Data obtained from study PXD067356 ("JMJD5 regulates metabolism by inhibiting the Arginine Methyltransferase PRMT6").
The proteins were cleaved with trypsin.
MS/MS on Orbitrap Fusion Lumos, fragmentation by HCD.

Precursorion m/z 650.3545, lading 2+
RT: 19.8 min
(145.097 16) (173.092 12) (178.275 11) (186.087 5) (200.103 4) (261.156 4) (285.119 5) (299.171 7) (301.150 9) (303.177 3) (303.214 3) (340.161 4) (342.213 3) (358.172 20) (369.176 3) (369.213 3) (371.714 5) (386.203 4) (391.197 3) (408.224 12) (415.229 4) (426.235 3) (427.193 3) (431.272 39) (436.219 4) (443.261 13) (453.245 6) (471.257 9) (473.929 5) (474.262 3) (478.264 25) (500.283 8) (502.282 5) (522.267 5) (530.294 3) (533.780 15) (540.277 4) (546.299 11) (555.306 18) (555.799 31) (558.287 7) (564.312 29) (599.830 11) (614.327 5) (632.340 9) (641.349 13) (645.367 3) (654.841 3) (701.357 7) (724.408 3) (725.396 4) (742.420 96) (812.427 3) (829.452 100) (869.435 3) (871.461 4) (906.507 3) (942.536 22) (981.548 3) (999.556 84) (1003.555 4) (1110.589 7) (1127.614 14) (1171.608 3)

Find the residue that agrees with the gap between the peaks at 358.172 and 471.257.
The match is leucine or isoleucine (L/I): gap 113.085, residue mass 113.084.

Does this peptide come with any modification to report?
No reportable modification.

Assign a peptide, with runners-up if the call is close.
TAQGLSPVDQRK
Chance of being right: 0.99
Alternative assignments: none

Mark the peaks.
y2 = 303.21, y3 = 431.27, y4 = 546.30, y5 = 645.37, y6 = 742.42, y6++ = 371.71, y7 = 829.45, y7++ = 415.23, y8 = 942.54, y9 = 999.56, y9++ = 500.28, y10 = 1127.61, y10++ = 564.31, y11++ = 599.83, b2 = 173.09, b3 = 301.15, b4 = 358.17, b5 = 471.26, b6 = 558.29, b9 = 869.44, y6-H2O = 724.41, y6-NH3 = 725.40, y7-NH3 = 812.43, y9-H2O = 981.55, y10-NH3 = 1110.59, y10-H2O++ = 555.31, y10-NH3++ = 555.80, b4-H2O = 340.16, b5-H2O = 453.25, b6-H2O = 540.28, a2 = 145.10, a5 = 443.26, a6 = 530.29, precursor-H2O++ = 641.35, int. QG = 186.09, int. AQ = 200.10, int. QGL = 299.17, int. QGLS = 386.20

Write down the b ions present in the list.
b2, b3, b4, b5, b6 and b9.

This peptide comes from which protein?
E3 ubiquitin-protein ligase TRIM33 (TRIM33, Q9UPN9, Homo sapiens), residues 954 to 965; it is shared, with other genes numbering 1.